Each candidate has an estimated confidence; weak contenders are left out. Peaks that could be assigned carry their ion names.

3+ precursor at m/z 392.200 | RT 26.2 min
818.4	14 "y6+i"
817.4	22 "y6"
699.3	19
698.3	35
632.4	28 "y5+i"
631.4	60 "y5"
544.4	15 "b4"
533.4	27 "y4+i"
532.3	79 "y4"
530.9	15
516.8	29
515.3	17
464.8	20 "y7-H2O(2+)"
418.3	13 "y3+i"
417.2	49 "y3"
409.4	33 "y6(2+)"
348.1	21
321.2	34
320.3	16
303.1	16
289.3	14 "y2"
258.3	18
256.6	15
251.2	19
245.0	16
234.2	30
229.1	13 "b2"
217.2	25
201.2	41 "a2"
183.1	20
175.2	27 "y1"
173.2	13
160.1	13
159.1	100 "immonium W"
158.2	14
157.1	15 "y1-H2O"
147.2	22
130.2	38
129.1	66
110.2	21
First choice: LDEWVDKNR
Certainty: almost certain
Modified residues: none
Chemical formula: C51H79N15O17
Theoretical neutral mass: 1173.5778 Da
Bonds covered: 7 of 8
From protein: Histone acetyltransferase KAT8 (KAT8, Q9H7Z6)
Protein positions: 100-108
Species: Homo sapiens
Observed mass: 1173.578 Da
Order not shown by the fragments: L1-D2

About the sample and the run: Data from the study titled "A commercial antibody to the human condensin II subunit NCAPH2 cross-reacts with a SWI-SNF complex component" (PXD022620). The sample material stems from Homo sapiens. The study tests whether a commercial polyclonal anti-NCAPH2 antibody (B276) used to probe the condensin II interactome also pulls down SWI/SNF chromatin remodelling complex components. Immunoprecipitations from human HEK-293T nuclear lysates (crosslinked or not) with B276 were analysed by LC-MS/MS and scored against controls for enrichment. Sample details: extract: on-bead tryptic digest of immunoprecipitate; method: Orbitrap Fusion. The proteins were cleaved with trypsin. Fragmentation was carried out by HCD. The fragment scans are low resolution (about ±0.5 m/z).